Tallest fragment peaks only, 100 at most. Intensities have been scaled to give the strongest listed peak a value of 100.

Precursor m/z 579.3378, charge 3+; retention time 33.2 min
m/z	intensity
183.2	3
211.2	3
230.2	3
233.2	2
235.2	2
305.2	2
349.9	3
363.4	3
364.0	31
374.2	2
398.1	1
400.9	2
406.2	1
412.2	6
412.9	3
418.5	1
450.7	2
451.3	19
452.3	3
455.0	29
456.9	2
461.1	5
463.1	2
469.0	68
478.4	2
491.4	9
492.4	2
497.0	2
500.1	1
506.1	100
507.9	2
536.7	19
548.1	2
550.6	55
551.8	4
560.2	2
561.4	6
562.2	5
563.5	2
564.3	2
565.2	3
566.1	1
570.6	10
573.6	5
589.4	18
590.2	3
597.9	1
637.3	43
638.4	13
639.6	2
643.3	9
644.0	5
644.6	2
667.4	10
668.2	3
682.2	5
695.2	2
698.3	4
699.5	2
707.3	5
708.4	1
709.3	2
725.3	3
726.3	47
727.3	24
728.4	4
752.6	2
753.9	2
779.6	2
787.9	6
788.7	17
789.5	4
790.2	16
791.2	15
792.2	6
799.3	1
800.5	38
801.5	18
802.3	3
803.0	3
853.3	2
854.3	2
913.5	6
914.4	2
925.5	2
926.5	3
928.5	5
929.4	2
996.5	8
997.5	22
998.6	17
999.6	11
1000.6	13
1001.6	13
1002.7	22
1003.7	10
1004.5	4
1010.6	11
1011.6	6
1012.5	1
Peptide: (+304.21)-GVQHPLYGEK(+304.21)
Confidence in the match: 99%
Mods: a TMTpro tag on the N-terminus and a TMTpro tag on K10
Elemental formula: C67[13C]14H128N16[15N]4O21
Precursor error: +0.1 ppm
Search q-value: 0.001
Organism: Mus musculus
Observed mass: 1734.992 Da
Residues the ladder does not order: G1-Q3, G8-E9
Identified fragments:
364.0 b4++
412.2 b5++
451.3 y1
452.3 y1 isotope
469.0 b6++
506.1 y6++
550.6 b7++
561.4 a3
589.4 b3
590.2 b3 isotope
637.3 y3
643.3 b9++
726.3 b4
727.3 b4 isotope
800.5 y4
801.5 y4 isotope
913.5 y5
914.4 y5 isotope
1010.6 y6
1011.6 y6 isotope

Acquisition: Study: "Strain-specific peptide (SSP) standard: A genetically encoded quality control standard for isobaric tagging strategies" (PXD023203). The material is from Mus musculus. The sample: material: liver; mixed channels: liver from 8 mouse strains (129S1/SvImJ, A/J, C57BL/6J, CAST/EiJ, NOD/ShiLtJ, NZO/HlLtJ, PWK/PhJ, WSB/EiJ). Digestion protease: trypsin. Mass spectrometer: Orbitrap Eclipse. Fragmentation method: CID. Fragment m/z values are accurate only to about 0.5.